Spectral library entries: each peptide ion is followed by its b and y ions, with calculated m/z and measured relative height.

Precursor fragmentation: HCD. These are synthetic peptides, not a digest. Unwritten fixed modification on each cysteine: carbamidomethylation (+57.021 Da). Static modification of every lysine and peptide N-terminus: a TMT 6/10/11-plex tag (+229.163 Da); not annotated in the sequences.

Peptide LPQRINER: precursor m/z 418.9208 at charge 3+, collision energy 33
[
1. 175.119	86 y(1)
2. 266.148	4 y(4)^2
3. 304.162	12 y(2)
4. 343.254	100 b(1)
5. 344.198	4 y(5)^2
6. 362.737	35 b(4)^2
7. 418.204	38 y(3)
8. 456.754	61 y(7)^2
9. 476.301	26 b(6)^2
10. 531.289	44 y(4)
11. 540.822	59 b(7)^2
12. 568.366	15 b(3)
]

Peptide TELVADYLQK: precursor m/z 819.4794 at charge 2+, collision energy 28
[
1. 331.218	23 b(1)
2. 376.276	51 y(1)
3. 460.260	52 b(2)
4. 504.334	34 y(2)
5. 573.345	50 b(3)
6. 617.418	19 y(3)
7. 672.413	65 b(4)
8. 743.450	23 b(5)
9. 780.482	100 y(4)
10. 858.477	96 b(6)
11. 895.509	24 y(5)
12. 966.546	46 y(6)
13. 1021.540	14 b(7)
14. 1065.614	22 y(7)
15. 1134.624	17 b(8)
16. 1178.698	17 y(8)
17. 1262.683	15 b(9)
18. 1307.741	11 y(9)
]

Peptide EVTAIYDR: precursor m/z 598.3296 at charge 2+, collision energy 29
[
1. 175.119	100 y(1)
2. 290.146	2 y(2)
3. 359.213	18 b(1)
4. 453.209	5 y(3)
5. 458.281	12 b(2)
6. 559.329	8 b(3)
7. 630.366	28 b(4)
8. 637.330	3 y(5)
9. 738.378	12 y(6)
10. 743.450	43 b(5)
11. 837.446	19 y(7)
12. 906.513	11 b(6)
13. 1021.540	92 b(7)
]

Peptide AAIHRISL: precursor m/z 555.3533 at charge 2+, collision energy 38
[
1. 110.071	41 immonium H
2. 132.102	9 y(1)
3. 219.134	18 y(2)
4. 301.207	38 b(1)
5. 311.697	26 b(4)^2
6. 372.244	59 b(2)
7. 389.748	100 b(5)^2
8. 446.290	24 b(6)^2
9. 485.328	91 b(3)
10. 488.319	15 y(4)
11. 489.806	35 b(7)^2
12. 622.387	29 b(4)
13. 625.378	29 y(5)
14. 738.462	18 y(6)
15. 809.499	44 y(7)
]

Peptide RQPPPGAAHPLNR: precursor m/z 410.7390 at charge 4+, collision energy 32
[
1. 175.119	13 y(1)
2. 193.639	2 b(1)^2
3. 250.153	51 y(4)^2
4. 257.669	4 b(2)^2
5. 289.162	13 y(2)
6. 306.195	4 b(3)^2
7. 318.682	5 y(5)^2
8. 354.721	5 b(4)^2
9. 381.219	4 b(9)^3
10. 386.271	3 b(1)
11. 402.246	32 y(3)
12. 403.248	9 b(5)^2
13. 431.758	18 b(6)^2
14. 466.757	9 y(9)^2
15. 467.277	77 b(7)^2
16. 499.299	100 y(4)
17. 502.796	79 b(8)^2
18. 514.330	5 b(2)
19. 515.283	5 y(10)^2
20. 563.809	2 y(11)^2
21. 571.325	11 b(9)^2
22. 636.358	4 y(5)
23. 835.453	2 y(8)
24. 862.510	3 b(6)
25. 932.506	2 y(9)
26. 933.547	8 b(7)
27. 1004.584	13 b(8)
]

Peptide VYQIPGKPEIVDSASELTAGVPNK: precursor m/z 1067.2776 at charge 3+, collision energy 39
[
1. 294.189	2 y(3)^2
2. 329.239	23 b(1)
3. 376.276	19 y(1)
4. 490.319	5 y(2)
5. 492.302	18 b(2)
6. 587.371	100 y(3)
7. 620.361	51 b(3)
8. 622.892	17 b(7)^2
9. 686.440	5 y(4)
10. 733.445	28 b(4)
11. 735.940	15 b(9)^2
12. 743.461	11 y(5)
13. 792.482	9 b(10)^2
14. 814.498	8 y(6)
15. 842.016	6 b(11)^2
16. 887.519	2 b(6)
17. 899.529	15 b(12)^2
18. 915.546	9 y(7)
19. 943.045	4 b(13)^2
20. 978.564	4 b(14)^2
21. 1022.080	3 b(15)^2
22. 1028.630	3 y(8)
23. 1086.601	7 b(16)^2
24. 1143.143	4 b(17)^2
25. 1157.673	1 y(9)
26. 1193.667	1 b(18)^2
27. 1234.194	3 y(20)^2
28. 1244.777	5 b(7)
29. 1257.696	2 b(20)^2
30. 1307.231	1 b(21)^2
31. 1315.742	1 y(11)
32. 1402.774	3 y(12)
]

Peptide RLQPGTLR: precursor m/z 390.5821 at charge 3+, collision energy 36
[
1. 175.119	100 y(1)
2. 193.639	12 b(1)^2
3. 250.181	3 b(2)^2
4. 272.166	14 y(5)^2
5. 288.203	8 y(2)
6. 314.211	8 b(3)^2
7. 386.271	10 b(1)
8. 389.251	9 y(3)
9. 391.248	31 b(5)^2
10. 441.772	20 b(6)^2
11. 446.272	28 y(4)
12. 499.355	15 b(2)
13. 543.325	46 y(5)
14. 671.383	5 y(6)
15. 784.468	4 y(7)
]

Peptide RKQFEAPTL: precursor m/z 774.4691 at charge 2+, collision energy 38
[
1. 233.150	16 y(2)
2. 330.202	35 y(3)
3. 386.271	8 b(1)
4. 401.239	5 y(4)
5. 509.832	9 b(4)^2
6. 574.353	100 b(5)^2
7. 609.872	41 b(6)^2
8. 658.398	16 b(7)^2
9. 708.922	15 b(8)^2
10. 871.588	1 b(3)
11. 1018.656	3 b(4)
12. 1147.699	15 b(5)
13. 1162.667	2 y(8)
14. 1218.736	11 b(6)
]

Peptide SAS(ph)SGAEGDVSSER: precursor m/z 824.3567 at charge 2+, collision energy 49
[
1. 175.119	100 y(1)
2. 304.162	10 y(2)
3. 317.202	62 b(1)
4. 375.175	3 y(7)^2
5. 388.239	22 b(2)
6. 391.194	10 y(3)
7. 478.226	14 y(4)
8. 577.294	68 y(5)
9. 749.342	11 y(7)
10. 770.328	3 b(6)
11. 878.385	3 y(8)
12. 949.422	2 y(9)
13. 1006.444	3 y(10)
]

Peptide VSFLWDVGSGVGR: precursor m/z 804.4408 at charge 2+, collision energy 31
[
1. 175.119	9 y(1)
2. 232.140	3 y(2)
3. 329.239	37 b(1)
4. 331.209	1 y(3)
5. 388.230	3 y(4)
6. 416.271	15 b(2)
7. 475.262	3 y(5)
8. 532.284	9 y(6)
9. 563.339	18 b(3)
10. 631.352	100 y(7)
11. 676.423	27 b(4)
12. 746.379	11 y(8)
13. 862.502	10 b(5)
14. 932.458	19 y(9)
15. 977.529	73 b(6)
16. 1045.542	11 y(10)
17. 1076.598	9 b(7)
18. 1133.619	4 b(8)
19. 1192.611	10 y(11)
20. 1220.651	3 b(9)
21. 1277.673	5 b(10)
22. 1279.643	38 y(12)
23. 1376.741	3 b(11)
24. 1433.763	4 b(12)
]

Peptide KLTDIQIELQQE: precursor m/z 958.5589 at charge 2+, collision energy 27
[
1. 148.060	5 y(1)
2. 276.119	17 y(2)
3. 404.178	10 y(3)
4. 517.262	5 y(4)
5. 579.368	22 b(6)^2
6. 587.428	12 b(1)
7. 635.910	26 b(7)^2
8. 646.304	3 y(5)
9. 700.432	100 b(8)^2
10. 756.974	70 b(9)^2
11. 759.388	2 y(6)
12. 801.560	4 b(3)
13. 821.003	78 b(10)^2
14. 885.032	44 b(11)^2
15. 916.587	18 b(4)
16. 1029.671	11 b(5)
17. 1157.729	13 b(6)
18. 1270.813	16 b(7)
19. 1399.856	19 b(8)
20. 1512.940	14 b(9)
21. 1640.999	5 b(10)
]

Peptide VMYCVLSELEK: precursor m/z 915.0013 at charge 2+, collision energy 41
[
1. 329.239	100 b(1)
2. 376.276	60 y(1)
3. 460.279	70 b(2)
4. 505.318	27 y(2)
5. 618.402	26 y(3)
6. 623.342	39 b(3)
7. 747.445	12 y(4)
8. 783.373	64 b(4)
9. 834.477	27 y(5)
10. 882.442	33 b(5)
11. 947.561	17 y(6)
12. 995.526	20 b(6)
13. 1046.630	7 y(7)
14. 1082.558	10 b(7)
15. 1206.660	6 y(8)
16. 1211.600	8 b(8)
17. 1324.684	2 b(9)
18. 1369.724	4 y(9)
19. 1453.727	2 b(10)
20. 1500.764	5 y(10)
]

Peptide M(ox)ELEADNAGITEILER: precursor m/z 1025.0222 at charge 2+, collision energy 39
[
1. 175.119	100 y(1)
2. 304.162	11 y(2)
3. 377.206	12 b(1)
4. 417.246	15 y(3)
5. 506.248	12 b(2)
6. 530.330	36 y(4)
7. 619.332	6 b(3)
8. 659.372	7 y(5)
9. 748.375	5 b(4)
10. 760.420	8 y(6)
11. 819.412	2 b(5)
12. 873.504	2 y(7)
13. 930.525	8 y(8)
14. 934.439	3 b(6)
15. 1001.563	8 y(9)
16. 1048.482	2 b(7)
17. 1115.605	34 y(10)
18. 1119.519	2 b(8)
19. 1176.540	3 b(9)
20. 1230.632	6 y(11)
21. 1301.670	10 y(12)
22. 1430.712	4 y(13)
23. 1543.796	2 y(14)
]

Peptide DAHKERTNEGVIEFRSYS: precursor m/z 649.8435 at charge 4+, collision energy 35
[
1. 106.050	13 y(1)
2. 269.113	7 y(2)
3. 277.150	5 b(3)^2
4. 345.197	100 b(1)
5. 399.236	5 b(6)^3
6. 451.224	7 y(7)^2
7. 455.779	5 b(4)^2
8. 513.948	26 b(9)^3
9. 532.955	30 b(10)^3
10. 553.293	7 b(3)
11. 565.977	39 b(11)^3
12. 603.672	31 b(12)^3
13. 646.686	71 b(13)^3
14. 659.315	54 y(5)
15. 751.392	28 y(17)^3
16. 779.386	11 y(13)^2
17. 788.357	33 y(6)
18. 798.928	20 b(10)^2
19. 848.463	16 b(11)^2
20. 901.441	25 y(7)
21. 969.526	11 b(13)^2
22. 1057.531	21 y(9)
]